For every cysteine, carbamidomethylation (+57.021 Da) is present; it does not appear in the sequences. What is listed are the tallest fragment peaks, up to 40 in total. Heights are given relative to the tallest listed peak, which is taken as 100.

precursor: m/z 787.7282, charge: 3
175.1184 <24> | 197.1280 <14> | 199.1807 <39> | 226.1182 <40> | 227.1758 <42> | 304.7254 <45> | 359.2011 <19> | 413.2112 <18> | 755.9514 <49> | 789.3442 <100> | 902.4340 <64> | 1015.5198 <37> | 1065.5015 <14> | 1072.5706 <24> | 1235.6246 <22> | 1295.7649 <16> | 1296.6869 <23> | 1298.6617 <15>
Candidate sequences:
  EAQDLGPEPQPALLLGQQEGDR (60%)
Observed mass: 2360.163 Da
Matched peaks:
175.1184 <24> <y1> | 197.1280 <14> <none> | 199.1807 <39> <int(LL-CO)> | 226.1182 <40> <int(PQ)> | 227.1758 <42> <int(LL)> | 304.7254 <45> <none> | 359.2011 <19> <none> | 413.2112 <18> <none> | 755.9514 <49> <none> | 789.3442 <100> <y7> | 902.4340 <64> <y8> | 1015.5198 <37> <y9> | 1065.5015 <14> <b10> | 1072.5706 <24> <none> | 1235.6246 <22> <none> | 1295.7649 <16> <none> | 1296.6869 <23> <y12> | 1298.6617 <15> <none>

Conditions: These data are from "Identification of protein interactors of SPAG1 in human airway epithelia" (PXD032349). Sample from Homo sapiens. Cleaved with trypsin. Fragment spectra were generated by HCD and measured on Q Exactive HF.